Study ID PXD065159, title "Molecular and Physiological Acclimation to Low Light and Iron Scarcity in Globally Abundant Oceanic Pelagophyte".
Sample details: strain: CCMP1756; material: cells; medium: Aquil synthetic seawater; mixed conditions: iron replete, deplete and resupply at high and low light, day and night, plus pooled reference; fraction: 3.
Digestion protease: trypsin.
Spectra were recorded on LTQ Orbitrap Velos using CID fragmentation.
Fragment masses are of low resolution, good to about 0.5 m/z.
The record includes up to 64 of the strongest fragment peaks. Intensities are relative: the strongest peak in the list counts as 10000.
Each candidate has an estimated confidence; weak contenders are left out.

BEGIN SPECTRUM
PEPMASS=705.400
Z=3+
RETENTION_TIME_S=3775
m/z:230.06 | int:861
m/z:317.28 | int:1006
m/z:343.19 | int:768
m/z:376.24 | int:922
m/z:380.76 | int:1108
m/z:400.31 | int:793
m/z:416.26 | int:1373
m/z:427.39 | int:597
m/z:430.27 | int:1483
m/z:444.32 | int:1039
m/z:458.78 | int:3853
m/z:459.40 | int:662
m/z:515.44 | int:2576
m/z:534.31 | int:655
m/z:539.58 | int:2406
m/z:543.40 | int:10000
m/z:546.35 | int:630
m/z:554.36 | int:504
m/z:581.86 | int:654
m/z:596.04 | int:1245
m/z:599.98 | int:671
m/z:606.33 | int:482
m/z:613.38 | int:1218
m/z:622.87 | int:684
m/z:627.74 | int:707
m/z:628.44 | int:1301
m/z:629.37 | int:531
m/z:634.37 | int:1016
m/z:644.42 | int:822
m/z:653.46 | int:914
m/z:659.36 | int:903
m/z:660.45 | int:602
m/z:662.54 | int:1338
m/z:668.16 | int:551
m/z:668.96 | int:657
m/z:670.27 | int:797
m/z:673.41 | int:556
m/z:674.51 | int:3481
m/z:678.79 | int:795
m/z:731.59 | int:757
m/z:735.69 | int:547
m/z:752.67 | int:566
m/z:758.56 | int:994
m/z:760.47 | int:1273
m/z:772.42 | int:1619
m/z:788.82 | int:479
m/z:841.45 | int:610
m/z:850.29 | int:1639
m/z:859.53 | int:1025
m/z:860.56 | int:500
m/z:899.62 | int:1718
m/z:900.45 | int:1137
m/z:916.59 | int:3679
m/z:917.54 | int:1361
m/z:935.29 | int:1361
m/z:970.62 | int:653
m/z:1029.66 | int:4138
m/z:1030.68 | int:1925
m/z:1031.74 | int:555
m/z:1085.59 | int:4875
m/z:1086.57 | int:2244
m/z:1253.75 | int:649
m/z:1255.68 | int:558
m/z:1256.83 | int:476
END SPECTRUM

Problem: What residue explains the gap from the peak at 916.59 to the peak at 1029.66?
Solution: The gap comes to 113.07. The residue that fits is leucine or isoleucine (L/I), residue mass 113.08.

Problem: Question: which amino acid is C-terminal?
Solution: Residue: arginine (R).

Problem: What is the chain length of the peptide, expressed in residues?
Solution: The peptide has 19 residues.

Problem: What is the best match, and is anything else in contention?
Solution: (+229.16)-AVVNFVGLPSEGAEVVAAR
Est. probability: 0.99
Alternative assignments: none found

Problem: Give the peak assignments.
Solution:
y11(2+)	543.40
y11	1085.59
b8	1029.66
b7(2+)	458.78
b7	916.59
y5	515.44
y11+i	1086.57
b8+i	1030.68
b16(2+) or b7-17	899.62
b15(2+)	850.29
y8	772.42
b6(2+)	430.27
y4	416.26
b7+i	917.54
b17(2+)	935.29
y13(2+)	628.44
b5	760.47
b4	613.38
b5(2+)	380.76
b6	859.53
y3	317.28
y6	644.42
b2	400.31
y12(2+)	599.98
y14-18(2+)	668.96
y11-18(2+)	534.31
y13	1255.68
b6+i	860.56
y13+i	1256.83

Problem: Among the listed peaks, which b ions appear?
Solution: b2, b4, b5, b6, b7, b8, b15 and b17.

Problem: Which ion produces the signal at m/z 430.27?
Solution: What appears at m/z 430.27 is b6(2+), namely the first 6 residues (AVVNFV), charge 2+.